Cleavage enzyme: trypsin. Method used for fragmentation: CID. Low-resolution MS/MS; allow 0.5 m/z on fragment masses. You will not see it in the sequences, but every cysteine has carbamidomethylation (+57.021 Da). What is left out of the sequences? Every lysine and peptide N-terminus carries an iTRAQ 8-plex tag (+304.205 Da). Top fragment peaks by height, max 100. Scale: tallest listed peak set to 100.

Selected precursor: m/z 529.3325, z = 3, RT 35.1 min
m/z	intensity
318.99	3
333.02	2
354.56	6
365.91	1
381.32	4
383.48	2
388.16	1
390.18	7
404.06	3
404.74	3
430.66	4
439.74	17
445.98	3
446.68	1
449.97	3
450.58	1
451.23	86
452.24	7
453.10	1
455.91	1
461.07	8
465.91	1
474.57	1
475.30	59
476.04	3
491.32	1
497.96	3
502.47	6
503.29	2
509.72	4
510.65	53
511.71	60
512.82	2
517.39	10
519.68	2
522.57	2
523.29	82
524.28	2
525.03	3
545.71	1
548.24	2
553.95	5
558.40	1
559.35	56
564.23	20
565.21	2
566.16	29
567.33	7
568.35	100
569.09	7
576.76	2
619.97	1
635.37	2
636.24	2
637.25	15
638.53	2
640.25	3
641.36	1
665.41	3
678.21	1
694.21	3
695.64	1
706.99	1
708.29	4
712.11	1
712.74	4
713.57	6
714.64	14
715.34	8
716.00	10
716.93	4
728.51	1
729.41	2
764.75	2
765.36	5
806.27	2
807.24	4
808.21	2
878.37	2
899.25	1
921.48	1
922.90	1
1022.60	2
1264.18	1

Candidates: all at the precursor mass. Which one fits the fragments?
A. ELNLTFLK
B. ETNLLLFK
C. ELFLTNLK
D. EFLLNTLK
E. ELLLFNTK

It is D, EFLLNTLK. Matching the b and y ions to the spectrum gives 4 for A, 2 for B, 9 for C, 12 for D and 2 for E.

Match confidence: very high
What each peak is: 568.35 = b(7) 2+; 451.23 = y(1); 523.29 = p-H2O 3+; 511.71 = b(6) 2+; 559.35 = b(7)-H2O 2+; 564.23 = y(2); 461.07 = b(5) 2+; 390.18 = y(4) 2+; 665.41 = y(3); 694.21 = b(3); 565.21 = y(2) 13C